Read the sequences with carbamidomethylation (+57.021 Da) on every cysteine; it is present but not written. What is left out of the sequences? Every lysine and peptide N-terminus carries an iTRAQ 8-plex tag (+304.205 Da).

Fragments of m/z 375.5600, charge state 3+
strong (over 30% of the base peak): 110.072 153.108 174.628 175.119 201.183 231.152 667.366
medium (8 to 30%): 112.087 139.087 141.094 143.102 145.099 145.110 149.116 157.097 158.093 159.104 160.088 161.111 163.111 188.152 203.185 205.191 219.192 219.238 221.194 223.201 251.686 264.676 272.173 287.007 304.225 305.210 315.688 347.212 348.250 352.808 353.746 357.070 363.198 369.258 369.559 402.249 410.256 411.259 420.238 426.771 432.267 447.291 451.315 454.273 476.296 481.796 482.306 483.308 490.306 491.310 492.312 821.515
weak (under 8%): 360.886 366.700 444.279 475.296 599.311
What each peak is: 175.119: y1 +R | 363.198: y3 +TS | 432.267: b5^2+ | 158.093: y1-NH3 | 369.559: parent-H2O^3+ | 112.087: immonium R-NH3 | 305.210: cleaved tag
Rank 1: RSTITSR, 0.85
Modified residues: only the fixed ones; Molecular formula: C39[13C]7H85N16[15N]O15; Mass error: -3.1 ppm; Matched intensity: 14%; Cleavages seen: 3 of 6; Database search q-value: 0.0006; Neutral mass: 1123.658 Da

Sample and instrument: The sample was obtained from Penaeus vannamei. Recorded for this sample: material: hepatopancreas; treatment: white spot syndrome virus infection; time: 12 h post infection. Digested with trypsin. Instrument: Q Exactive HF.